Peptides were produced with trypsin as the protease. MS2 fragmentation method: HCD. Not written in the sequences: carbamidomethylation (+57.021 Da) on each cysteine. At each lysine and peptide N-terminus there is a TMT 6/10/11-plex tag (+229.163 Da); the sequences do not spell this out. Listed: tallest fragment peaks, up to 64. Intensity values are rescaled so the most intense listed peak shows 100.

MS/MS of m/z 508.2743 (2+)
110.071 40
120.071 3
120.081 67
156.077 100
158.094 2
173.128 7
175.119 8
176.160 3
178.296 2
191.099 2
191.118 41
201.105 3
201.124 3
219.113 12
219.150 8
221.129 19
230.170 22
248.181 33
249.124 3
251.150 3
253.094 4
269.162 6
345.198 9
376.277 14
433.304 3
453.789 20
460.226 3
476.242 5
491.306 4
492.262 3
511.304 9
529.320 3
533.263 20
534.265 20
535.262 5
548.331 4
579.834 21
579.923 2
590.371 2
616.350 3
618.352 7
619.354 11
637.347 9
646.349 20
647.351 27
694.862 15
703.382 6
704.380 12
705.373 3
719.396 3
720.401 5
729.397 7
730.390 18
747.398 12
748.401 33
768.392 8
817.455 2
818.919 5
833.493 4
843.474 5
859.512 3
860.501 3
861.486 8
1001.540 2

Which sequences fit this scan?
DMGITLH [0.99]

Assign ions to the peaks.
110.071 [imm. H], 156.077 [y(1)+], 230.170 [cleaved tag], 251.150 [y(2)-H2O+], 269.162 [y(2)+], 345.198 [b(1)+], 476.242 [b(2)+], 533.263 [b(3)+], 618.352 [a(4)+], 646.349 [b(4)+], 719.396 [a(5)+], 729.397 [b(5)-H2O+], 747.398 [b(5)+]

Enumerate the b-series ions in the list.
b1, b2, b3, b4 and b5.

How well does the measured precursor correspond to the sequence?
Referenced to the computed m/z of 508.2758, the error is -3.0 ppm.